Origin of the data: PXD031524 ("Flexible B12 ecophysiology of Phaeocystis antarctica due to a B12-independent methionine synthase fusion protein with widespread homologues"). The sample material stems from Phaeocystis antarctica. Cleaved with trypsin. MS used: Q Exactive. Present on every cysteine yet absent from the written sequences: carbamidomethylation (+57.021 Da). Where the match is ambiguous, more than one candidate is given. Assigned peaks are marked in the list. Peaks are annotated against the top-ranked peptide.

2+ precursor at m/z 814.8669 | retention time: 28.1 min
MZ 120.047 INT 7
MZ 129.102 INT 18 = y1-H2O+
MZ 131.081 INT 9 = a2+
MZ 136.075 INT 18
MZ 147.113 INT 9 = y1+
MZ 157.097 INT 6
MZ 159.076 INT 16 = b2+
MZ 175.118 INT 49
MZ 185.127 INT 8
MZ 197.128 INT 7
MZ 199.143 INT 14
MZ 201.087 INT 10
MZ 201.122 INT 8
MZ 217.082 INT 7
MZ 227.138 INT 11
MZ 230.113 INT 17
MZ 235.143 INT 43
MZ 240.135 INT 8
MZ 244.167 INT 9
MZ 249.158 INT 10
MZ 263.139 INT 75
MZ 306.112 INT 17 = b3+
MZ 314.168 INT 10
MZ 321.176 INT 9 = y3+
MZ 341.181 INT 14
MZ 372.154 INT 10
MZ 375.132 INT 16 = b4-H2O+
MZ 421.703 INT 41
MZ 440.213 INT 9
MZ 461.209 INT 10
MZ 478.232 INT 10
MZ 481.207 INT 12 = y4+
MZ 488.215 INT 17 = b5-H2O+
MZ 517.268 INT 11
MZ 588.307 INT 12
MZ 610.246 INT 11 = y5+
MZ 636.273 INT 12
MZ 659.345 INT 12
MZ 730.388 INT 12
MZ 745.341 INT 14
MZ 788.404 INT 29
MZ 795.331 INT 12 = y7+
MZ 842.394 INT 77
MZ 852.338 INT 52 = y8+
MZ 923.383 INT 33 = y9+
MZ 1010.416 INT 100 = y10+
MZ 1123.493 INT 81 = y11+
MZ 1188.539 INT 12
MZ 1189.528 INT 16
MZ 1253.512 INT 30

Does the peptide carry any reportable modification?
Yes, the following: oxidation on M3.

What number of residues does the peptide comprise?
Peptide length = 16 residues.

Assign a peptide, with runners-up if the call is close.
TGM[Oxidation]SLISAGGQECSSK
Chance of being right: 0.99
Probable second peptide in the scan: SAAM[Oxidation]CSQM[Oxidation]AAANLDR/2 at m/z 814.84, with y1+ 175.118, b3+ 230.113, y4+ 517.268, y5+ 588.307, y6+ 659.345